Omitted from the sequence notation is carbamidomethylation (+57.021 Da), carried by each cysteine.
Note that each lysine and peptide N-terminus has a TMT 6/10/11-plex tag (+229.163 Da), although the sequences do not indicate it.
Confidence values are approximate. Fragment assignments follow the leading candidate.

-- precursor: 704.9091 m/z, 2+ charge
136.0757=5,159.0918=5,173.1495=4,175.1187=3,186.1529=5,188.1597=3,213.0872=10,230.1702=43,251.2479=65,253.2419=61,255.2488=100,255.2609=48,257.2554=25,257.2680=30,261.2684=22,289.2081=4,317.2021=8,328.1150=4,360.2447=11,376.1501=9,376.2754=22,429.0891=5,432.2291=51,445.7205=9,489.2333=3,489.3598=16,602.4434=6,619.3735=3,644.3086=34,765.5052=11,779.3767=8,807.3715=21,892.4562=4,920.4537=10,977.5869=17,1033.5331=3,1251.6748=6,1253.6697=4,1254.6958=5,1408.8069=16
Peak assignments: 432.2291 b2; 230.1702 intact tag; 644.3086 b4; 376.2754 y1; 807.3715 b5; 977.5869 y6; 489.3598 y2; 1408.8069 precursor; 765.5052 y4; 920.4537 b6; 376.1501 PDY internal; 779.3767 a5; 317.2021 b1; 602.4434 y3; 136.0757 immonium Y; 328.1150 DPD internal; 892.4562 a6; 289.2081 a1; 489.2333 PDYI internal; 1033.5331 b7
Peptide: SDPDYILK
Confidence: firm, 99%
Molecular formula: C59[13C]8H107N11[15N]2O19
Theoretical neutral mass: 1407.8015 Da
Share of listed intensity explained: 41%
Cleavages seen: 6 of 7
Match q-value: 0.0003
Species: Cyprinodon variegatus
Observed mass: 1407.804 Da
Residues the ladder does not order: P3-D4

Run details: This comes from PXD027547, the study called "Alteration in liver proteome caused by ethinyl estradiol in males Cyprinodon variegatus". Sample species: Cyprinodon variegatus. Conditions of this sample: run type: fraction series; material: liver; sex: male; TMT mix: 5 ethinyl estradiol 100 ng/L pools and 5 solvent control (DMSO) pools; time: 7 days exposure. The proteins had been digested by trypsin. Which instrument? LTQ Orbitrap Elite.